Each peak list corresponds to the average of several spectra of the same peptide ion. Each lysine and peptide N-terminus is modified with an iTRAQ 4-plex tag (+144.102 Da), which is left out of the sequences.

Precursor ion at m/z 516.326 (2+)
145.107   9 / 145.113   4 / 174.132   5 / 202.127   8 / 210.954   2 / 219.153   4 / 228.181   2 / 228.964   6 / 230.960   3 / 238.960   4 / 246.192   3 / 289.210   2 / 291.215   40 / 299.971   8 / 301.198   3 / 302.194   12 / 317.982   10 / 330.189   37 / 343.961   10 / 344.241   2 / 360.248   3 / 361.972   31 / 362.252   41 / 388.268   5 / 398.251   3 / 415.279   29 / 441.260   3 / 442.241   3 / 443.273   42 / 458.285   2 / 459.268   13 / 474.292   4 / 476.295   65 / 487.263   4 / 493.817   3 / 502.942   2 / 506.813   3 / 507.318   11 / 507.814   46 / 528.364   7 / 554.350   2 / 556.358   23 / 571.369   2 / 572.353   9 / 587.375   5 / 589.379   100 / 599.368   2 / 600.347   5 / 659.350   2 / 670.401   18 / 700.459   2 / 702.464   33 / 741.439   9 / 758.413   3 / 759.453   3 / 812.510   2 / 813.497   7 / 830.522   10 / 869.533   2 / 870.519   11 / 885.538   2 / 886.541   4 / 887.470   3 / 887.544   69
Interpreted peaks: 291.215 (y1), 362.252 (y2), 476.295 (y3), 589.379 (y4), 702.464 (y5), 830.522 (y6), 330.189 (b2), 443.273 (b3), 556.358 (b4), 670.401 (b5), 741.439 (b6), 344.241 (y2-H2O), 458.285 (y3-H2O), 459.268 (y3-NH3), 571.369 (y4-H2O), 572.353 (y4-NH3), 813.497 (y6-NH3), 302.194 (a2), 415.279 (a3), 528.364 (a4), 507.318 (parent-H2O 2+), 507.814 (parent-NH3 2+), 145.107 (cleaved tag)
Sequence: GQILNAK, 99%
Mods: only the fixed ones
Elemental formula: C40[13C]6H82N12[15N]2O12
Theoretical neutral mass: 1030.6379 Da
Matched intensity: 69%
Organism: Plasmodium falciparum

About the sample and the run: The sample was prepared from Plasmodium falciparum. The peptide ions were fragmented by HCD.